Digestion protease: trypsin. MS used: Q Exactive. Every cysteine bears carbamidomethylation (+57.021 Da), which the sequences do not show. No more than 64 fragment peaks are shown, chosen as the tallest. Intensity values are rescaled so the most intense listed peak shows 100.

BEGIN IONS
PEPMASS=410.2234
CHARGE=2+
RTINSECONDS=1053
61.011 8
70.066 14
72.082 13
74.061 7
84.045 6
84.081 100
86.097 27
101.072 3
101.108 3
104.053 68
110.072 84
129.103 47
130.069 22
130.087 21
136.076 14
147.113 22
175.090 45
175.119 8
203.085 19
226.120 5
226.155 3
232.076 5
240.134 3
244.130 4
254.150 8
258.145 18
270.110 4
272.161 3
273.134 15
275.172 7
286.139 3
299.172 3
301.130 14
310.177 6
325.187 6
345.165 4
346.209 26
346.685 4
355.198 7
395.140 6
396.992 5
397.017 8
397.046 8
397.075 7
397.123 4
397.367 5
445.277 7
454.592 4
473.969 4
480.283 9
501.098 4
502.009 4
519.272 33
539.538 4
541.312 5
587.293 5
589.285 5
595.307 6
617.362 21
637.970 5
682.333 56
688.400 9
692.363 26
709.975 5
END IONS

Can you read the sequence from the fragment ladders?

The uncharged mass of the precursor at m/z 410.2234 (2+) is 818.432 Da.

Start at 19.018 (water plus a proton) and follow the y series from the C-terminus:
y1 147.113: +128.095 = K
y2 275.172: +128.059 = Q
y3 346.209: +71.037 = A
y4 445.277: +99.068 = V
y6 617.362: +172.085 = possibly A + T (order not shown)
y7 688.400: +71.038 = A
Final y -> MH+: 131.04 = M

Reading, N- to C-terminus: MA[172.085]VAQK (unresolved stretches are given as masses).

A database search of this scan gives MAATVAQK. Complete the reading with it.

172.085 Da is AT, whose residues add up to 172.085.
The peptide's calculated mass is 818.432 Da.

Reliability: 0.99
Peaks accounted for: {"72.082": "immonium V", "74.061": "immonium T", "84.045": "immonium Q-NH3", "84.081": "immonium K-NH3", "101.072": "immonium Q", "101.108": "immonium K", "104.053": "immonium M", "129.103": "y1-H2O", "130.087": "y1-NH3", "147.113": "y1", "175.090": "a2", "203.085": "b2", "226.120": "AAT-H2O internal", "244.130": "AAT internal", "254.150": "ATV-H2O internal", "258.145": "y2-NH3", "272.161": "ATV internal", "275.172": "y2", "299.172": "VAQ internal", "346.209": "y3", "445.277": "y4", "617.362": "y6", "688.400": "y7"}